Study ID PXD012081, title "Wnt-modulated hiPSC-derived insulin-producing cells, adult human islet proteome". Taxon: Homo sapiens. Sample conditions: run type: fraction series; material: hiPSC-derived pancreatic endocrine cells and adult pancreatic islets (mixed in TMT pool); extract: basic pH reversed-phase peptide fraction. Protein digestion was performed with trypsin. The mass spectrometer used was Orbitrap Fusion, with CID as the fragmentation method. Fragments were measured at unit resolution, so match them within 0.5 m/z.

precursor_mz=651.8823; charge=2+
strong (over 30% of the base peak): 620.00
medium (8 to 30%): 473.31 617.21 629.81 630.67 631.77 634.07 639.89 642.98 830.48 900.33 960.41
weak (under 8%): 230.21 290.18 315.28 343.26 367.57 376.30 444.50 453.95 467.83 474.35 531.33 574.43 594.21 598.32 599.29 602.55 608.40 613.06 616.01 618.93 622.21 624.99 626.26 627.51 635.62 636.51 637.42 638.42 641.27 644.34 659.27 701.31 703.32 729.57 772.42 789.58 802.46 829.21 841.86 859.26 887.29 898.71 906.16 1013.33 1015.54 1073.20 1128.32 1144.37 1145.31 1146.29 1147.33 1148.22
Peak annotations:
m/z 315.28: a1
m/z 343.26: b1
m/z 473.31: y4
m/z 474.35: y4 isotope
m/z 531.33: b3
m/z 626.26: b4-H2O
m/z 641.27: y6-H2O
m/z 642.98: prec-H2O++
m/z 644.34: b4
m/z 659.27: y6
m/z 701.31: b5
m/z 772.42: y7
m/z 830.48: b6
m/z 960.41: y9
m/z 1015.54: b8
Sequences that fit:
- (tmt)-LTSLGEGQLR (prob. 99%)
Molecular formula: C53[13C]4H100N15[15N]O18; Theoretical neutral mass: 1301.7506 Da; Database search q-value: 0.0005; Order taken from the database: T2-S3, G7-Q8, L9-R10